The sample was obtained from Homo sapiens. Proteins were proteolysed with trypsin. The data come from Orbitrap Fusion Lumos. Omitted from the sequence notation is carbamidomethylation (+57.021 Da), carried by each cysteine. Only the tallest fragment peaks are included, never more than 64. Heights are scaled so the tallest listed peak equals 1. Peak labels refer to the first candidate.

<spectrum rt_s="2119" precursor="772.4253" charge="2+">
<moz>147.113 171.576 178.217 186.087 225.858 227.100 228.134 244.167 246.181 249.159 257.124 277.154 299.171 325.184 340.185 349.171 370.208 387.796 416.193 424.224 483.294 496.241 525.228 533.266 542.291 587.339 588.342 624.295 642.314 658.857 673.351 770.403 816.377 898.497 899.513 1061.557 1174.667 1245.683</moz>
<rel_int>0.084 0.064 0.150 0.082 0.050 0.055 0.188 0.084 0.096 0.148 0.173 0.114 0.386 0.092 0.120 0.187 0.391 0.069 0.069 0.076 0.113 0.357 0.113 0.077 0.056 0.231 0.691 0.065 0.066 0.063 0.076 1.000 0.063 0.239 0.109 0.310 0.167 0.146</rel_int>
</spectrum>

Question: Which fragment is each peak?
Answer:
147.113  y1+ +K
246.181  y2+ +V
673.351  y6+
770.403  y7+ +P
898.497  y8+ +K
1061.557  y9+ +Y
1245.683  y11+ +AI
658.857  y12++ +A
228.134  b2+ +IN
299.171  b3+ +A
370.208  b4+ +A
483.294  b5+ +I
186.087  int(NA)
249.159  int(IY-CO)
257.124  int(NAA)
277.154  int(IY)
525.228  int(PPSQD)
624.295  int(PPSQDV)

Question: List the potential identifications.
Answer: INAAIYKPPSQDVK
ID confidence: 99%

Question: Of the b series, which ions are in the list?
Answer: b2, b3, b4 and b5.

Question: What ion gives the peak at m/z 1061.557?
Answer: m/z 1061.557 is identified as y9+, representing the last 9 residues (YKPPSQDVK), charge 1+.

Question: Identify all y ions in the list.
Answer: y1, y2, y6, y7, y8, y9, y11 and y12.

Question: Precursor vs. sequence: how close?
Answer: The m/z calculates to 772.4276, so the error is -2.9 ppm.